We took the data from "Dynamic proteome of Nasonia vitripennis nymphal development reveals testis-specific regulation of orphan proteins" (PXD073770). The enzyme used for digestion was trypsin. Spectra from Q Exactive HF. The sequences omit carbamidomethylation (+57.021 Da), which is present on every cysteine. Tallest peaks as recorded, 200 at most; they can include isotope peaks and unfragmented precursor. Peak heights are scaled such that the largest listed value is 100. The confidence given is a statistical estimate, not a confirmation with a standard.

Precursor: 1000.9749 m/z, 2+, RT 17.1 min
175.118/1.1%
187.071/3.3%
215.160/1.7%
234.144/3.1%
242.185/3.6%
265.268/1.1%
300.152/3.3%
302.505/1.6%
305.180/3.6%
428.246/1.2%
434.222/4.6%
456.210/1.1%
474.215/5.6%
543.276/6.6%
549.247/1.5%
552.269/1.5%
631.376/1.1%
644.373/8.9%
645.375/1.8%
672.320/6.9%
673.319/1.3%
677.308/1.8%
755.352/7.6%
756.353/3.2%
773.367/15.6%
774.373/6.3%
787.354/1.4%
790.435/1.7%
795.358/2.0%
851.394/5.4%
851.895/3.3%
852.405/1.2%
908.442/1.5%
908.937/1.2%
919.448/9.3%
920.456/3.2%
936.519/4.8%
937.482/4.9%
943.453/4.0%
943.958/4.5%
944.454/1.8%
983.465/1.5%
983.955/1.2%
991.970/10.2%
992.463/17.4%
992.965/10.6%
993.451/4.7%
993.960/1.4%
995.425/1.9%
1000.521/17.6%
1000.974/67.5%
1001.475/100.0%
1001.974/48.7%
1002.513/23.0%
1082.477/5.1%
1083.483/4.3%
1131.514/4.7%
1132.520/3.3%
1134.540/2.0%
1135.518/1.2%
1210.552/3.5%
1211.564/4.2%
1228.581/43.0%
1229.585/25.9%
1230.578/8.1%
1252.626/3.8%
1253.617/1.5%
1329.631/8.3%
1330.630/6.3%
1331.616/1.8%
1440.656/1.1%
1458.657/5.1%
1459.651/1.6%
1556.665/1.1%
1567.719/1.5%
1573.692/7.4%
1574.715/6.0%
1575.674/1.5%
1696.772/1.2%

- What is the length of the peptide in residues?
  A total of 18 residues.

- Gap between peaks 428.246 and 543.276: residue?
  The gap amounts to 115.030; the matching residue is aspartate (D) at residue mass 115.027.

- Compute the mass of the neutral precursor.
  First m/z − 1.00728, then × 2: 1999.935 Da.

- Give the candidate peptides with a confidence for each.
  DALKDETPPDNKQDEASK (confidence 0.99)

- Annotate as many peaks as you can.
  234.144 [y2], 305.180 [y3], 434.222 [y4], 549.247 [y5], 677.308 [y6], 919.448 [y8], 1131.514 [y10], 1228.581 [y11], 1329.631 [y12], 1458.657 [y13], 1573.692 [y14], 787.354 [y14++], 851.394 [y15++], 943.453 [y17++], 187.071 [b2], 300.152 [b3], 428.246 [b4], 543.276 [b5], 672.320 [b6], 773.367 [b7], 1082.477 [b10], 1567.719 [b14], 1696.772 [b15], 1210.552 [y11-H2O], 1211.564 [y11-NH3], 1440.656 [y13-H2O], 1556.665 [y14-NH3], 755.352 [b7-H2O], 991.970 [precursor-H2O++], 992.463 [precursor-NH3++], 1000.974 [precursor++], 242.185 [internal-LK], 474.215 [internal-KDET], 673.319 [b6 13C], 756.353 [b7-H2O 13C], 774.373 [b7 13C], 851.895 [y15++ 13C], 852.405 [y15++ 13C2], 920.456 [y8 13C], 943.958 [y17++ 13C], 944.454 [y17++ 13C2], 992.965 [precursor-NH3++ 13C], 1001.475 [precursor++ 13C], 1001.974 [precursor++ 13C2], 1083.483 [b10 13C], 1132.520 [y10 13C], 1229.585 [y11 13C], 1230.578 [y11 13C2], 1330.630 [y12 13C], 1459.651 [y13 13C]

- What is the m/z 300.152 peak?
  m/z 300.152 is assigned as b3, that is, the first 3 residues (DAL), charge 1+.

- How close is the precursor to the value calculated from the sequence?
  We calculate m/z 1000.9740, so the error is +0.9 ppm.

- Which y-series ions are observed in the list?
  y2, y3, y4, y5, y6, y8, y10, y11, y12, y13, y14, y15 and y17.